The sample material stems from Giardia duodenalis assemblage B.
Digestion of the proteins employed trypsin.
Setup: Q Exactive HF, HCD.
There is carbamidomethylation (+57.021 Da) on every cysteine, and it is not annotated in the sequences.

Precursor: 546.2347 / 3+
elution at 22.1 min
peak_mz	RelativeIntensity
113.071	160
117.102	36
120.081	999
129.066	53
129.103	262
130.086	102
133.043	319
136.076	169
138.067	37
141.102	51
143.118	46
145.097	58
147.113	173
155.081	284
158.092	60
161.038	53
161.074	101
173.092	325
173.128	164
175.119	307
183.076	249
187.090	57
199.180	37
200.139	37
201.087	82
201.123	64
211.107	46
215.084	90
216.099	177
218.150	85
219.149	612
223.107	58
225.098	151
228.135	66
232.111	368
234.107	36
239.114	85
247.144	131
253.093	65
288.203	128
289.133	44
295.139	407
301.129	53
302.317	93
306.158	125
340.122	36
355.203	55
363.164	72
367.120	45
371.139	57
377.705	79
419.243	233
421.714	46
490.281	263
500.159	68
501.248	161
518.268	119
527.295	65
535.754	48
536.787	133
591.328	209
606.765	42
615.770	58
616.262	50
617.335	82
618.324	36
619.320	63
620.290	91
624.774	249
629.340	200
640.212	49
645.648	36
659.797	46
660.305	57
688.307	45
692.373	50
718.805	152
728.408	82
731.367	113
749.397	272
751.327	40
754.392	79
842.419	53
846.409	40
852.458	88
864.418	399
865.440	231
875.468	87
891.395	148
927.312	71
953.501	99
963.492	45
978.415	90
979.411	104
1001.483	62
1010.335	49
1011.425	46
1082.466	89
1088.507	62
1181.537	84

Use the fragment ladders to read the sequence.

Charge 3+ and m/z 546.2347 put the neutral mass of the precursor at 1635.682 Da.

Here is the y series, read from the C-terminus and starting from water plus a proton (19.018):
y1 175.119: +156.101 = R
y2 306.158: +131.039 = M
y3 419.243: +113.085 = L/I
y4 490.281: +71.038 = A
y5 591.328: +101.047 = T
y6 692.373: +101.045 = T
y7 749.397: +57.024 = G
y8 864.418: +115.021 = D
y9 1001.483: +137.065 = H
y10 1088.507: +87.024 = S
Step from the last y ion to MH+: 548.18 = a stretch of undetermined residues

These steps get as far as (548.18 Da)SHDGTTALMR, leaving the gaps open. Leu and Ile weigh the same, so both are written L.

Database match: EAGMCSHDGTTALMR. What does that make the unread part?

The gap of 548.18 is EAGMC[Carbamidomethyl], calculated 548.172.
The whole peptide comes to 1635.680 Da, against 1635.682 measured.

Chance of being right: 0.99
Interpreted peaks: y1 at 175.119, y2 at 306.158, y3 at 419.243, y4 at 490.281, y5 at 591.328, y6 at 692.373, y7 at 749.397, y8 at 864.418, y9 at 1001.483, y9++ at 501.248, y10 at 1088.507, y11++ at 624.774, y13++ at 718.805, b2 at 201.087, y1-NH3 at 158.092, y2-NH3 at 289.133, y8-H2O at 846.409, y10-H2O++ at 535.754, y11-H2O++ at 615.770, y11-NH3++ at 616.262, b2-H2O at 183.076, b4-H2O at 371.139, b9-H2O at 927.312, a2 at 173.092, internal SHD at 340.122, internal CSHD at 500.159, immonium C(cam) at 133.043